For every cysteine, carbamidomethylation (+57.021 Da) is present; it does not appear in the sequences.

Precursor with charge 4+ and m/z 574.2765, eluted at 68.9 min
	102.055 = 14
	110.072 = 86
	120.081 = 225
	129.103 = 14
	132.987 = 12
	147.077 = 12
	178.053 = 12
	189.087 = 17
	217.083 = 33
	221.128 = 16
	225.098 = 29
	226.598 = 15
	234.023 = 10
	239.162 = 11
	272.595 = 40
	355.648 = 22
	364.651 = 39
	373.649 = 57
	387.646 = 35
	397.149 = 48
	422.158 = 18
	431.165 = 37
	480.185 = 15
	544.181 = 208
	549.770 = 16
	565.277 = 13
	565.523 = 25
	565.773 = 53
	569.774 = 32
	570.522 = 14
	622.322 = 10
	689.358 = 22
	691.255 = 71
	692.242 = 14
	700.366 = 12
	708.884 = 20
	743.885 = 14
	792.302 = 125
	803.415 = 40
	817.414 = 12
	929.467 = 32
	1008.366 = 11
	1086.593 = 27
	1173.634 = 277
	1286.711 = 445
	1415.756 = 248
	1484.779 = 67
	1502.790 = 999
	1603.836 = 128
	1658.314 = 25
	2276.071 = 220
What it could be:
- HSDGM(ox)FTSELSRLQDSARLQ | very strong, 99%
Calculated mass: 2293.0757 Da | Bonds covered: 12 of 19 | Order taken from the database: H1-S2, D3-G4, R12-L13, D15-L19
Peak annotations:
m/z 102.055: immonium E
m/z 110.072: immonium H
m/z 120.081: immonium F
m/z 147.077: y1
m/z 189.087: internal TS
m/z 217.083: internal SE
m/z 225.098: b2
m/z 272.595: b5^2
m/z 387.646: b7-H2O^2
m/z 397.149: b4
m/z 431.165: b8-H2O^2
m/z 480.185: b5-CH4SO
m/z 544.181: b5
m/z 569.774: precursor-H2O^4
m/z 689.358: y6
m/z 691.255: b6
m/z 792.302: b7
m/z 817.414: y7
m/z 1008.366: b9
m/z 1086.593: y9
m/z 1173.634: y10
m/z 1286.711: y11
m/z 1415.756: y12
m/z 1484.779: y13-H2O
m/z 1502.790: y13
m/z 1603.836: y14

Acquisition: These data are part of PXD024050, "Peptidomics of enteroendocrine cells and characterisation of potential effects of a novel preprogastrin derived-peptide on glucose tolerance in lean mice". In terms of species, the sample is from Mus musculus. The samples were not digested with a protease. Tandem mass spectra were obtained on Q Exactive.